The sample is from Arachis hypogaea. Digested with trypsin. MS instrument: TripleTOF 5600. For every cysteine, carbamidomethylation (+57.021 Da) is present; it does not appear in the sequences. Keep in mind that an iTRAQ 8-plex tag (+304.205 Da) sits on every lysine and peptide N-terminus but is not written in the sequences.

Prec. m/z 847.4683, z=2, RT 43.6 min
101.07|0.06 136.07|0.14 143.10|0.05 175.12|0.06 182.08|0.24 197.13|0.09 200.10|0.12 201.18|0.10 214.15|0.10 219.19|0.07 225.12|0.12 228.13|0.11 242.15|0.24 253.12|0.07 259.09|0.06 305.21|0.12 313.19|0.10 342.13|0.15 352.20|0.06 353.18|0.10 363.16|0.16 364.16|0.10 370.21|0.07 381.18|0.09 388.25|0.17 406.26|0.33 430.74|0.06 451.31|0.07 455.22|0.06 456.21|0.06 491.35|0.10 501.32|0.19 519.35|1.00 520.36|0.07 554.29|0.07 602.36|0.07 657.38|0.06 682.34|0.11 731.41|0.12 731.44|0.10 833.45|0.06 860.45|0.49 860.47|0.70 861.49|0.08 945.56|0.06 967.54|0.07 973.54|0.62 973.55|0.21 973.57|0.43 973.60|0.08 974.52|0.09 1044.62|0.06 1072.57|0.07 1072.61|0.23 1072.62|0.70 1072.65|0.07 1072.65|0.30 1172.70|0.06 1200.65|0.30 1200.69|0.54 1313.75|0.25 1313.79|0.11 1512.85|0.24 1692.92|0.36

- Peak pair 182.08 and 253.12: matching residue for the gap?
  The gap comes to 71.04. The residue that fits is alanine (A), residue mass 71.04.

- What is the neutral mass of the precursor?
  1692.922 Da, calculated as (m/z − 1.00728) × 2.

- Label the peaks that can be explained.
  182.08 → y(1)
253.12 → y(2)
381.18 → y(3)
406.26 → b(1)
519.35 → b(2)
860.47 → b(5)
973.55 → b(6)
1072.62 → b(7)
1200.69 → b(8)
1313.75 → b(9)
1512.85 → b(11)
363.16 → y(3)-H2O
491.35 → a(2)
1044.62 → a(7)
214.15 → int. QI-CO
242.15 → int. QI
342.13 → int. PDE
370.21 → int. QIQ
682.34 → int. PDELVQ
101.07 → Q immonium
136.07 → Y immonium

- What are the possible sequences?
  TIPDELVQIQAY
Assignment confidence: very high, 99%

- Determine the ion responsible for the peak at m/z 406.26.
  The signal at m/z 406.26 corresponds to b(1), namely the first residue (T), charge 1+.

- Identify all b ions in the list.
  b1, b2, b5, b6, b7, b8, b9 and b11.

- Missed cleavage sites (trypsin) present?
  There are none.